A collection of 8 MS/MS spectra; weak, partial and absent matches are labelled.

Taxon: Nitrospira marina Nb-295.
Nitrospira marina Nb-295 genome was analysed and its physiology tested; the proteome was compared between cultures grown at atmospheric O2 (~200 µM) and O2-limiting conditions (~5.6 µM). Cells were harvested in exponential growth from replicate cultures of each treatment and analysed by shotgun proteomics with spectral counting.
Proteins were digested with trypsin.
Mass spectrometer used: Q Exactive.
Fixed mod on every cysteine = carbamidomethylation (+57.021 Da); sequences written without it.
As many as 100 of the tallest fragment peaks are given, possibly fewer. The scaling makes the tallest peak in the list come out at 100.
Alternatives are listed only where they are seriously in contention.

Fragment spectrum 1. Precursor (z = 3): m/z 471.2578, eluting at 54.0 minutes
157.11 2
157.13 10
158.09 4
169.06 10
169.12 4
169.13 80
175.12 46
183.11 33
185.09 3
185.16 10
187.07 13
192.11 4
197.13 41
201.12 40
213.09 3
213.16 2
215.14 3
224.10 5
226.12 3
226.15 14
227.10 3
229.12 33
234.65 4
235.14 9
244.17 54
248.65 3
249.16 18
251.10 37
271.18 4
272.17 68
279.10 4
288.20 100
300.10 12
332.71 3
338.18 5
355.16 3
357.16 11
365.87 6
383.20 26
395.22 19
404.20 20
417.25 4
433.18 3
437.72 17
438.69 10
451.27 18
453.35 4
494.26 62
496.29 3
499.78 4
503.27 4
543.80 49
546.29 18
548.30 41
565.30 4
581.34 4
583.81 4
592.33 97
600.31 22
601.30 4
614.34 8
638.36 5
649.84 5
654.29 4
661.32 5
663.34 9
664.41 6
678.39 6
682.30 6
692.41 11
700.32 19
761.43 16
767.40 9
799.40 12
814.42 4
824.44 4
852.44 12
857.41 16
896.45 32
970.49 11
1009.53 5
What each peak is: none made
Putative peptide: unassigned
Observed mass: 1410.752 Da

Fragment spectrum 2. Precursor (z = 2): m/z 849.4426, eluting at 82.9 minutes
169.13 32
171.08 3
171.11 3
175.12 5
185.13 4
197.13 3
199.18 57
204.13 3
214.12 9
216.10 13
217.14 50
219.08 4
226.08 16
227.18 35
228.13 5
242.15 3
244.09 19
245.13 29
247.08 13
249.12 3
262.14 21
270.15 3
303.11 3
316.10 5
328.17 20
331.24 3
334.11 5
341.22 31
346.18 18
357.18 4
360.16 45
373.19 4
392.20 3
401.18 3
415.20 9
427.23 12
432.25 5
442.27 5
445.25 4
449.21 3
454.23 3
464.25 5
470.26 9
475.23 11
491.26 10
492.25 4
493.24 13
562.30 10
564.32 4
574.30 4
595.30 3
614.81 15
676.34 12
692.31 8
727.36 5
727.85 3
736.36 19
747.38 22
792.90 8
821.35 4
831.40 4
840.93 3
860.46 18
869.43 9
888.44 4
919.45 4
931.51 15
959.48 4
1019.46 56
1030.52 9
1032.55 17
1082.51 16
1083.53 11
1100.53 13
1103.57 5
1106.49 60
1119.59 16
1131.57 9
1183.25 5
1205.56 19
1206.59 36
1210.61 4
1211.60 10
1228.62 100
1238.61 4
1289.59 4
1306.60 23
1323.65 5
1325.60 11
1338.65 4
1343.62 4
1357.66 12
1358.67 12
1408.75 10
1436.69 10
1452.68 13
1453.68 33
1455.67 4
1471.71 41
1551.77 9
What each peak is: none made
Putative peptide: no reliable match
Observed mass: 1696.871 Da

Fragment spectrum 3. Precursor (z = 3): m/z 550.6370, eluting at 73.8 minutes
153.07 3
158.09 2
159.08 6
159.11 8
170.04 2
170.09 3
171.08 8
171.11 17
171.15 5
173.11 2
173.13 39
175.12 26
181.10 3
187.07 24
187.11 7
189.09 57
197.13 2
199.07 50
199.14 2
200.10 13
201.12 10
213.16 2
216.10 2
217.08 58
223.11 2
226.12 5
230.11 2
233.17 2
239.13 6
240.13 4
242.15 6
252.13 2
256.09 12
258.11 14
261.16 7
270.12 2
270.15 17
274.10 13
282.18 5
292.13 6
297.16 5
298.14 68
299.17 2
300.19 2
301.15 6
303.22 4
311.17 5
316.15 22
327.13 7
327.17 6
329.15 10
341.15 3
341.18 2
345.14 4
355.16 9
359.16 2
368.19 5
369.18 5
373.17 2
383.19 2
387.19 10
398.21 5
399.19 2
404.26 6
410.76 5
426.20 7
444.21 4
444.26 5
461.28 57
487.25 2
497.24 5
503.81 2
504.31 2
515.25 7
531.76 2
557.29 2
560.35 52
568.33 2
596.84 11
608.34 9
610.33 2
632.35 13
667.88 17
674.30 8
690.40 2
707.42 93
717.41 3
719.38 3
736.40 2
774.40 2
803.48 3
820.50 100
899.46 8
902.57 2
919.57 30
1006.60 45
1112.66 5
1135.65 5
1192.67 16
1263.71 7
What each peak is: none made
Putative peptide: unknown
Observed mass: 1648.889 Da

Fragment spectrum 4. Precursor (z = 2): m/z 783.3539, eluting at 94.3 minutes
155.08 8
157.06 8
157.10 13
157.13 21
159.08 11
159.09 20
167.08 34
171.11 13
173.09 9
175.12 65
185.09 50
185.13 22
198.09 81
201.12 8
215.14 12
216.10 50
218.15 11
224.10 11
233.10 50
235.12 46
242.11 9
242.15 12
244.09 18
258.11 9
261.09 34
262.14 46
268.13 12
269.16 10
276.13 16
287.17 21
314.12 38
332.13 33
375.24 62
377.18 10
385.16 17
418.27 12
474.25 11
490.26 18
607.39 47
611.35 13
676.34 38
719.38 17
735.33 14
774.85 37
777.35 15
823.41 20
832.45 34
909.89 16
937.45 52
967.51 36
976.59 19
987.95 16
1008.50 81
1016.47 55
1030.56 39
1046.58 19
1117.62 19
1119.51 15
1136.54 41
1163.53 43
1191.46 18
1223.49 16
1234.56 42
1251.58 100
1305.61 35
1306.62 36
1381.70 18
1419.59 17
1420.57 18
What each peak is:
233.10	a2+
261.09	b2+
262.14	y2+
314.12	b3-H2O+
332.13	b3+
385.16	b4-H2O+
774.85	parent-NH3++
1016.47	y9+
1163.53	y10+
1191.46	b11+
1234.56	y11+
1305.61	y12+
1306.62	y12+ isotope
1419.59	b13+
Putative peptide: EMAAFAQFGSELDK with a sodium ion in place of a proton (+21.982 Da) (unlocalised)
Chance of being right: 0.90
Next best: none in contention
Observed mass: 1564.693 Da

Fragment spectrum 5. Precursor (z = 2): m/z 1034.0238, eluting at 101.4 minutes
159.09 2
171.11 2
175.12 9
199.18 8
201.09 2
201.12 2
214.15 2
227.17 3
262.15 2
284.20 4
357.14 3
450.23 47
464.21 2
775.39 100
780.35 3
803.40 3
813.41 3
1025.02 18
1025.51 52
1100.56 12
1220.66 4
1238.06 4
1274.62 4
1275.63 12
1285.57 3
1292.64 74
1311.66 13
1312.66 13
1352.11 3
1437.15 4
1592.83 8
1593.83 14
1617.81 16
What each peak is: none made
Putative peptide: no confident match
Observed mass: 2066.033 Da

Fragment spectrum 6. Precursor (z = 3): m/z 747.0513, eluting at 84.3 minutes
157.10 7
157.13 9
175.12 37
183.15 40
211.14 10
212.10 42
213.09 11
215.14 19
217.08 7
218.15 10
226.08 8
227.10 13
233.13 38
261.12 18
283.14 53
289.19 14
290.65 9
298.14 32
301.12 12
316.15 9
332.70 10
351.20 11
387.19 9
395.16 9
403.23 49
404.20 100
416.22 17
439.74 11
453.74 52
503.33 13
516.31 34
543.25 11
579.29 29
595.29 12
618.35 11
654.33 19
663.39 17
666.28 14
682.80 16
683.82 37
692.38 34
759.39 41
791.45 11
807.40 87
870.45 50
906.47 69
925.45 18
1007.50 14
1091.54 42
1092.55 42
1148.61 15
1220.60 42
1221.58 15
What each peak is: none made
Putative peptide: unknown
Observed mass: 2238.132 Da

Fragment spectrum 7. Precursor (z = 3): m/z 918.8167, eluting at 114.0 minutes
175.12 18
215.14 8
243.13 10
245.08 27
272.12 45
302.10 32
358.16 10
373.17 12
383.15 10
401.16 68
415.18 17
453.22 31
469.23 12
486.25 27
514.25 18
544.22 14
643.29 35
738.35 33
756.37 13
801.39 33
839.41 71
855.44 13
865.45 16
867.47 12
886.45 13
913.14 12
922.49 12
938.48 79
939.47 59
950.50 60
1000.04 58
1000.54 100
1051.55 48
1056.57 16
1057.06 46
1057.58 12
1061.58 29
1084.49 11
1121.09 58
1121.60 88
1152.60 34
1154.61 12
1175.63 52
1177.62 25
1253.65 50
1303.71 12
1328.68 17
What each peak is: none made
Putative peptide: no confident match
Observed mass: 2753.428 Da

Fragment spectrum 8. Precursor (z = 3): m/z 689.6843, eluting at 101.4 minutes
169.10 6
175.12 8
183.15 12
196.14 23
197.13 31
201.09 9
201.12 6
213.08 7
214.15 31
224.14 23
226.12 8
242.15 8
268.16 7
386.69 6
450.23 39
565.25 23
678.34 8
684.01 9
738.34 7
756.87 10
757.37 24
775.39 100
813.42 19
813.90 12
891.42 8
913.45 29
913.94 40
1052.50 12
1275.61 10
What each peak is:
169.10	internal-PA
175.12	y1+
201.09	internal-AE
214.15	a2+
224.14	b2-H2O+
242.15	b2+
268.16	internal-PAV
450.23	y4+
565.25	y5+
678.34	y6+
684.01	parent-NH3+++
756.87	y14++
775.39	y7+
913.45	y17++
913.94	y17++ isotope
1275.61	b12-NH3+
Putative peptide: QLAELGIYPAVDPLDSTSR, carrying a sodium ion in place of a proton (+21.982 Da) at an undetermined site
Chance of being right: 0.40
Next best: none in contention
Observed mass: 2066.031 Da